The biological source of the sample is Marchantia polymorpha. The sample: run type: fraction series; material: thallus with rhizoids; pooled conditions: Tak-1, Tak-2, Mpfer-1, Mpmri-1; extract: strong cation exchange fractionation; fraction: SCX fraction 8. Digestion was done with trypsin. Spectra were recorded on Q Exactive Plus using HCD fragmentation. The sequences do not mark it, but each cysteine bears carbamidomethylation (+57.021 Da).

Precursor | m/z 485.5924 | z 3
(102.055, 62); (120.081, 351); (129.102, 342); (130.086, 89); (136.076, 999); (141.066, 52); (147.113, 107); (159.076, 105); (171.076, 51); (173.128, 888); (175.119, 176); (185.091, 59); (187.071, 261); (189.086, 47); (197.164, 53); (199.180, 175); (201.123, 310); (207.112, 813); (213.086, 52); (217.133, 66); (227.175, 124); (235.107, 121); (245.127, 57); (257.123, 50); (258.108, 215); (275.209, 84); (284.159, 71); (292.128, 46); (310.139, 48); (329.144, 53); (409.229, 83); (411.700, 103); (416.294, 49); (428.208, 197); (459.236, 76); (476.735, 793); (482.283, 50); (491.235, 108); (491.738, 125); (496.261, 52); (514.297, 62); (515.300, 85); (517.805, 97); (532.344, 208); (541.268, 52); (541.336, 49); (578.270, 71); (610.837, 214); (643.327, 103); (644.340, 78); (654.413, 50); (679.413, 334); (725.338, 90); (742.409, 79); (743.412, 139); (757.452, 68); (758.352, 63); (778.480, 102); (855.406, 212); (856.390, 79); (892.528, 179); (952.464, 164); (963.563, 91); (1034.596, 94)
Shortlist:
#1 AYGEAANVFGSLKK | 99%
PTMs: none
Precursor error: -0.8 ppm
Backbone bonds with an ion: 10 of 13
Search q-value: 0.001
Source protein: 23 kDa subunit of oxygen evolving system of photosystem II (AXG93_3817s1310, A0A176W0G6)
Taxon: Marchantia polymorpha
Neutral mass: 1453.755 Da
Residues whose order the peaks leave open: A1-Y2, G10-L12
Identified fragments:
* 147.113 = y1
* 275.209 = y2
* 532.344 = y5
* 679.413 = y6
* 778.480 = y7
* 892.528 = y8
* 963.563 = y9
* 482.283 = y9 2+
* 1034.596 = y10
* 517.805 = y10 2+
* 610.837 = y12 2+
* 235.107 = b2
* 292.128 = b3
* 129.102 = y1-H2O
* 130.086 = y1-NH3
* 758.352 = b8-H2O
* 207.112 = a2
* 257.123 = AAN internal
* 258.108 = GEA internal
* 329.144 = GEAA internal
* 102.055 = imm E
* 120.081 = imm F
* 136.076 = imm Y